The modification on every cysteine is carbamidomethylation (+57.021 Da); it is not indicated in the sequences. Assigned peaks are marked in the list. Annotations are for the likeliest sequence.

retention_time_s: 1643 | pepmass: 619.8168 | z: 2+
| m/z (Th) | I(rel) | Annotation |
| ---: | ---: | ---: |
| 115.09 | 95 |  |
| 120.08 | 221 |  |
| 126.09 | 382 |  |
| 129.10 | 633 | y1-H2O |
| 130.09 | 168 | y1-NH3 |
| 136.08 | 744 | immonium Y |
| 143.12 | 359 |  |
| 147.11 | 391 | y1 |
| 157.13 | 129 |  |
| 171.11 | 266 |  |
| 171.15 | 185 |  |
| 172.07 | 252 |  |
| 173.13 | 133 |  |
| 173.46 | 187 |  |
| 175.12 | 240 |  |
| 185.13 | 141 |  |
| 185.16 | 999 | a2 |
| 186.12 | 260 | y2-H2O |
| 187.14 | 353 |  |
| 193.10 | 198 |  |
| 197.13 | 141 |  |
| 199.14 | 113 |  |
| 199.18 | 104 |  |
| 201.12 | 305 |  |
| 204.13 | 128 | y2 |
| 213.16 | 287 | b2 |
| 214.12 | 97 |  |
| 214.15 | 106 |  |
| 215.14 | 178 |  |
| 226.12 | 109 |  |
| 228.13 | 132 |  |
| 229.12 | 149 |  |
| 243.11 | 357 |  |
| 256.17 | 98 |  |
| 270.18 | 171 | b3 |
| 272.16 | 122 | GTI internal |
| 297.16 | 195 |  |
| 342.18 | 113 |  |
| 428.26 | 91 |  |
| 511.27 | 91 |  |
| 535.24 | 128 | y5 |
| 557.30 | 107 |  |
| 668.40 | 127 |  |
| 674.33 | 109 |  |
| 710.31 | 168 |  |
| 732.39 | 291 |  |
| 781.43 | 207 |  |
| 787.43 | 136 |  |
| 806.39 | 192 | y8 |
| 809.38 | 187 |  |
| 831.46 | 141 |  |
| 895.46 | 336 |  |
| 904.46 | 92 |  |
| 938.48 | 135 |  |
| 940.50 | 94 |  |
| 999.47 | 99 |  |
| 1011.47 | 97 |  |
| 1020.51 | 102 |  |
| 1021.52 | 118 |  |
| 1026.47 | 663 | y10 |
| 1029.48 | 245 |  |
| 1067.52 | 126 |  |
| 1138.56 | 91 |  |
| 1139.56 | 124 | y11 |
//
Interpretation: VIGYGTISEDGK
Probability correct: 99%
Next best: none found
Formula: C54H87N13O20
Precursor error: +0.0 ppm
Backbone bonds with an ion: 7 of 11
Order not fixed by the main ion series: G5-I7, S8-D10

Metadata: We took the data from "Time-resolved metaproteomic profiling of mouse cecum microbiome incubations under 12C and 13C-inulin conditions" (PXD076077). The protease here was trypsin. The mass spectrometer used was Orbitrap Fusion, with HCD as the fragmentation method.